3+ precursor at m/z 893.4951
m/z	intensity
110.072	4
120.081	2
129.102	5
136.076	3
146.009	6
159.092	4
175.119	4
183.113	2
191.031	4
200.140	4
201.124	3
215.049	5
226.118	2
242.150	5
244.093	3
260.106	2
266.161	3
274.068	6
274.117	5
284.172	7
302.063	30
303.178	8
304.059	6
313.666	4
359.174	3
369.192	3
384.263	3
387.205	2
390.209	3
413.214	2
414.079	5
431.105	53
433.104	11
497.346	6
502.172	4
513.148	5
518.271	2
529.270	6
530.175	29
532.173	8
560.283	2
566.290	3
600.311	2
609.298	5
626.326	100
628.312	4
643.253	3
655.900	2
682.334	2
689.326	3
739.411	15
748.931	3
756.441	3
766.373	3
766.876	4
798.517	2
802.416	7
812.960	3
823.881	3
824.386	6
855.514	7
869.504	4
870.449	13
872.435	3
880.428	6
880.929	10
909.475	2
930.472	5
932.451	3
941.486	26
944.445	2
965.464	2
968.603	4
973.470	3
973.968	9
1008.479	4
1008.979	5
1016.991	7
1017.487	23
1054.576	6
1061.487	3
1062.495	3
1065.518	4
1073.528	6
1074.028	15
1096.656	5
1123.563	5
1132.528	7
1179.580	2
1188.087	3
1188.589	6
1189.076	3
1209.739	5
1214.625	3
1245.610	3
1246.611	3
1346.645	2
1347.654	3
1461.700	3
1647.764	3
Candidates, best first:
1) KAALIMQVLQLTADQIAMLPPEQR | 0.99
Mods: none
Elemental formula: C118H204N32O34S2
Error: -0.9 ppm
Intensity explained: 35%
Backbone bonds with an ion: 18 of 23
Residues the ladder does not order: K1-A2, A3-L4, M6-Q7, A13-D14, P21-E22
Peak labels:
626.326: y5
941.486: y8
739.411: y6
870.449: y7
303.178: y2
855.514: b8
529.270: y4
1054.576: y9
497.346: b5
1096.656: b10
1209.739: b11
609.298: y5-NH3
313.666: y5++
968.603: b9
869.504: b16++
175.119: y1
200.140: b2
756.441: b7
812.960: b15++
359.174: internal-MQV
748.931: b14++
384.263: b4
655.900: b12++
183.113: b2-NH3

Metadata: Taxonomy: Homo sapiens. Spectra were acquired by HCD fragmentation.